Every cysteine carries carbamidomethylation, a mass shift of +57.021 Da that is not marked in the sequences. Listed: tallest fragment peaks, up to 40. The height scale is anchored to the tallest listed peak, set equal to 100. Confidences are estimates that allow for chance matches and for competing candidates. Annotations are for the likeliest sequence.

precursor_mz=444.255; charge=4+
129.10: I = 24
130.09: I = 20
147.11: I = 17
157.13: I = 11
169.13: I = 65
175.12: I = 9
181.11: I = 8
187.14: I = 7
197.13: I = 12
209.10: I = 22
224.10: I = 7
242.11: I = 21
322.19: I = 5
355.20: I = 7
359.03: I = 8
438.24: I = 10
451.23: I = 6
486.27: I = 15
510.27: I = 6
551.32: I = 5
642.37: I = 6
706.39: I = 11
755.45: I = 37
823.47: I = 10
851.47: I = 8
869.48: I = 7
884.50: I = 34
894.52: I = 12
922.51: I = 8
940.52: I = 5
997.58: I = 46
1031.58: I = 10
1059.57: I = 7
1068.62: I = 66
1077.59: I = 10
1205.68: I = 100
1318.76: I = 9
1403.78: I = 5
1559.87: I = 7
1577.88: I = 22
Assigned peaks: y1 +K 147.11 | y6 486.27 | y7 +R 642.37 | y8 +L 755.45 | y9 +E 884.50 | y10 +I 997.58 | y11 +A 1068.62 | y12 +H 1205.68 | y13 +I 1318.76 | y16 +GTT 1577.88 | b2 +PV 197.13 | b4 +GT 355.20 | b7 +TIH 706.39 | y1-18 129.10 | y1-17 130.09 | y16-18 1559.87 | b5-18 438.24 | b6-18 551.32 | a2 169.13 | int HA-28 181.11 | int HA 209.10 | int IHA 322.19 | int HAIE 451.23
Peptide call: PVGTTIHAIELRPGGGAK
Probability correct: 99%
Other candidates: none
Theoretical neutral mass: 1772.9897 Da
Bond coverage: 11 of 17
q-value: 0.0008
Protein's organism: Streptomyces rimosus
Precursor neutral mass: 1772.991 Da
Specificity: one end was not made by the enzyme

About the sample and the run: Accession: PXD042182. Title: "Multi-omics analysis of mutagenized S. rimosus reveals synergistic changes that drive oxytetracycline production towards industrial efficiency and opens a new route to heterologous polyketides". The biological material was derived from Streptomyces rimosus subsp. rimosus. The sample: material: cells. Peptides were generated by digestion with trypsin. Instrument = Q Exactive HF. Note that fragments of known charge are reported as if singly charged.